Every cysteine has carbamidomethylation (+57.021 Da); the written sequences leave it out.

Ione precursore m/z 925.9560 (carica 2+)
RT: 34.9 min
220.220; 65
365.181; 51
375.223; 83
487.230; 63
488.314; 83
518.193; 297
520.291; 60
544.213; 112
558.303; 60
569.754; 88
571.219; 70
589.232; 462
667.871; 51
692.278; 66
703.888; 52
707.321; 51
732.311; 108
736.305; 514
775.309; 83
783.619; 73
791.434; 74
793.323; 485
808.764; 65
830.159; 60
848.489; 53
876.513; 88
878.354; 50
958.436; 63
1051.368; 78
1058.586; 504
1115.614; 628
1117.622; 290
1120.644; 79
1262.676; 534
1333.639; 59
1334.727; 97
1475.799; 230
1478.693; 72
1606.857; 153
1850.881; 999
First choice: DEMAAAFGPNPYVIVEK
Estimated confidence: 99%
Other possibilities: none
Modifications: none
Molecular formula: C84H127N19O26S
Calculated monoisotopic mass: 1849.8920 Da
Error: +2.9 ppm
Explained intensity: 59%
Bonds covered: 8 of 16
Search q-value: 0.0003
Ions assigned: 1115.61 = y(10), 1262.68 = y(11), 736.31 = b(7), 1058.59 = y(9), 793.32 = b(8), 589.23 = b(6), 518.19 = b(5), 1475.80 = y(14), 1606.86 = y(15), 375.22 = y(3), 488.31 = y(4), 775.31 = b(8)-H2O, 571.22 = b(6)-H2O, 558.30 = y(10) 2+

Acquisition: Sample species: Phytophthora nicotianae. Sample details: material: zoospore cell body membrane fraction; time: zoospore stage; medium: V8 liquid medium, then 2% water agar for 7 days, zoospores released in water; extract: membrane-enriched (Mem-PER), SDS-PAGE gel band in-gel tryptic digest. Proteins were digested with trypsin. The mass spectrometer used for acquisition was timsTOF Pro.